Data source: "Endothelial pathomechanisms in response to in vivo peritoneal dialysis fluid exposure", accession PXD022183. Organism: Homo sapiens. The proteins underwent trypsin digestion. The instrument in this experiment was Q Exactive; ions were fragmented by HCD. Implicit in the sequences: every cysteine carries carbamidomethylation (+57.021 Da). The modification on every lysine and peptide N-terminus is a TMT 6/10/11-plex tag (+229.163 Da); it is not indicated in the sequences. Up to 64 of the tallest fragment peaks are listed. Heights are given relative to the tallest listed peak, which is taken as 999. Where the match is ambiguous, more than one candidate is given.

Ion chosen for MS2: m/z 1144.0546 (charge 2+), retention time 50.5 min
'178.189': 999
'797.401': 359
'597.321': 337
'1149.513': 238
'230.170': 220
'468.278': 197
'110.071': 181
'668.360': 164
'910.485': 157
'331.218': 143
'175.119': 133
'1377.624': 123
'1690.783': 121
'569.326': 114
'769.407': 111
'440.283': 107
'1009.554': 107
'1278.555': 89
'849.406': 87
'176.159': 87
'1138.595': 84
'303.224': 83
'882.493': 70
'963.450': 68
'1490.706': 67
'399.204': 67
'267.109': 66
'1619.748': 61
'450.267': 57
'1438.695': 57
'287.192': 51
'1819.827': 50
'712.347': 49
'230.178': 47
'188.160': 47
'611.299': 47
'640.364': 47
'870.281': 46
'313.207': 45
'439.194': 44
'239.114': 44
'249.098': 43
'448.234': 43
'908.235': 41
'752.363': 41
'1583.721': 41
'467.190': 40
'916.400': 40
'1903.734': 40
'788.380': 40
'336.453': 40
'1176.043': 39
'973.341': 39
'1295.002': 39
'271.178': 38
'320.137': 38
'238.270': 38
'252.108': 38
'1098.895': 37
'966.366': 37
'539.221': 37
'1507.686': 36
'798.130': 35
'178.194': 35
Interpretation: THEAEIVEGENHTYCIR
Probability correct: 99%
Alternative assignments: nothing close
Elemental formula: C94[13C]4H152N27[15N]O33S | Calculated mass: 2286.0902 Da | Error: +2.0 ppm | Matched intensity: 66% | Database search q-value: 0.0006 | Protein's organism: Homo sapiens | Precursor neutral mass: 2286.095 Da | Order not fixed by the main ion series: G9-E10, C15-I16
Peaks accounted for: y1 +R = 175.119; y3 +CI = 448.234; y4 +Y = 611.299; y5 +T = 712.347; y6 +H = 849.406; y7 +N = 963.450; y9 +GE = 1149.513; y10 +E = 1278.555; y11 +V = 1377.624; y12 +I = 1490.706; y13 +E = 1619.748; y14 +A = 1690.783; y15 +E = 1819.827; b1 +T = 331.218; b2 +H = 468.278; b3 +E = 597.321; b4 +A = 668.360; b5 +E = 797.401; b6 +I = 910.485; b7 +V = 1009.554; b8 +E = 1138.595; b11 +GEN = 1438.695; b12 2+ +H = 788.380; y2-NH3 = 271.178; b2-H2O = 450.267; a1 = 303.224; a2 = 440.283; a3 = 569.326; a4 = 640.364; a5 = 769.407; a6 = 882.493; internal HT = 239.114; internal HE-H2O = 249.098; internal NH = 252.108; internal HE = 267.109; internal HEAE = 467.190; immonium H = 110.071; tag ion = 230.170